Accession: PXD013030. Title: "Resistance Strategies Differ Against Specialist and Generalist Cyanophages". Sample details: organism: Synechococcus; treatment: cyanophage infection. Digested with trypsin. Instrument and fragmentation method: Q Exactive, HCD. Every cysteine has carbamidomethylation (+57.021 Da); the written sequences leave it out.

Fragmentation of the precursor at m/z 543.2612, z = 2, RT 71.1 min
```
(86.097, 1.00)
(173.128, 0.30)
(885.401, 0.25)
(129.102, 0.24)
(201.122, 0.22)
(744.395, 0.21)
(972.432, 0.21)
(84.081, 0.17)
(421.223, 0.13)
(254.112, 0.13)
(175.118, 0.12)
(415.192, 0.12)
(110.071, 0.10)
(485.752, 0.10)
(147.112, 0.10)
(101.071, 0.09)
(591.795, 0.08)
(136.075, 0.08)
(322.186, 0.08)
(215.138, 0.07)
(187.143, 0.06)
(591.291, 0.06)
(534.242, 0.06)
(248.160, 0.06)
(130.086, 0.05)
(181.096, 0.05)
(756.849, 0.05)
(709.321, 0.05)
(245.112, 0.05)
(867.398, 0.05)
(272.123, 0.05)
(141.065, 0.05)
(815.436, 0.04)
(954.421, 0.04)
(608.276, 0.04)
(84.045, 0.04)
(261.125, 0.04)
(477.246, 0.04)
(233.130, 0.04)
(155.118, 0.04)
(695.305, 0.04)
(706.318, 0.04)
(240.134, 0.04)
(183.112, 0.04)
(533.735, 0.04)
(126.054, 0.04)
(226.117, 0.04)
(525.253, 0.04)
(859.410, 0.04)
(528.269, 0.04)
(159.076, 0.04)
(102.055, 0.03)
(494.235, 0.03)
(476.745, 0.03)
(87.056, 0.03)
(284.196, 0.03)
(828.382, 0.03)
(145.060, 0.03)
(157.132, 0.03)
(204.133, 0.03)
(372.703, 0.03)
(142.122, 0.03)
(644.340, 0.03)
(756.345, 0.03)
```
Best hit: LSGGDQLHTGT
Posterior probability: 99%
Formula: C44H72N14O18; Monoisotopic mass: 1084.5149 Da; Mass error: -6.5 ppm; Cleavages seen: 5 of 10; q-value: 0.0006; Specificity: one end was not made by the enzyme; Residues whose order the peaks leave open: G4-Q6, H8-T11
What each peak is: 84.045 is imm Q-NH3 | 86.097 is imm L/I | 101.071 is imm Q | 102.055 is y1-H2O | 110.071 is imm H | 145.060 is SG internal | 159.076 is y2-H2O | 173.128 is a2 | 183.112 is b2-H2O | 201.122 is b2 | 240.134 is b3-H2O | 415.192 is y4 | 494.235 is DQLH internal | 528.269 is y5 | 828.382 is y8 | 867.398 is y9-H2O | 885.401 is y9 | 954.421 is y10-H2O | 972.432 is y10